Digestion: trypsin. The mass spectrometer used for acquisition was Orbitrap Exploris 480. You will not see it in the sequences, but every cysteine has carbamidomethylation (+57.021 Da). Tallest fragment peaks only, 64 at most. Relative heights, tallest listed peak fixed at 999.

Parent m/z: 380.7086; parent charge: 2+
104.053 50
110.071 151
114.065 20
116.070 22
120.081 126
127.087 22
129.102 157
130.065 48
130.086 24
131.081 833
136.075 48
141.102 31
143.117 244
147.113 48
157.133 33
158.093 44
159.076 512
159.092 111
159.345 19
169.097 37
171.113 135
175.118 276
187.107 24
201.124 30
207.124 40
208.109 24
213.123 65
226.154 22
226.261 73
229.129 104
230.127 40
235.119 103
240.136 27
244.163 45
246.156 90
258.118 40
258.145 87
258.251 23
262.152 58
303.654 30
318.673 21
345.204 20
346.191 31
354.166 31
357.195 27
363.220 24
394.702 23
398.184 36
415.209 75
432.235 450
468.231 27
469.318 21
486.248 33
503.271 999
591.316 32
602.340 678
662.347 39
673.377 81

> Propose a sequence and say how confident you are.
SAVAWAR
Estimated confidence: confident, 99%

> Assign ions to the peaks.
503.271 is y4, 131.081 is a2, 602.340 is y5, 159.076 is b2, 432.235 is y3, 175.118 is y1, 143.117 is internal AV-CO, 171.113 is internal AV, 159.092 is W immonium, 229.129 is y2-NH3, 246.156 is y2, 258.145 is b3, 673.377 is y6, 415.209 is y3-NH3, 158.093 is y1-NH3, 486.248 is y4-NH3, 357.195 is internal VAW, 240.136 is b3-H2O

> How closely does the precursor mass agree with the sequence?
Using the theoretical m/z of 380.7087, one obtains an error of -0.2 ppm.

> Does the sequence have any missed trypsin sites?
No, none.

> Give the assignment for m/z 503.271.
The peak at m/z 503.271 comes from y4, that is, the last 4 residues (AWAR), charge 1+.

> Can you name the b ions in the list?
b2 and b3.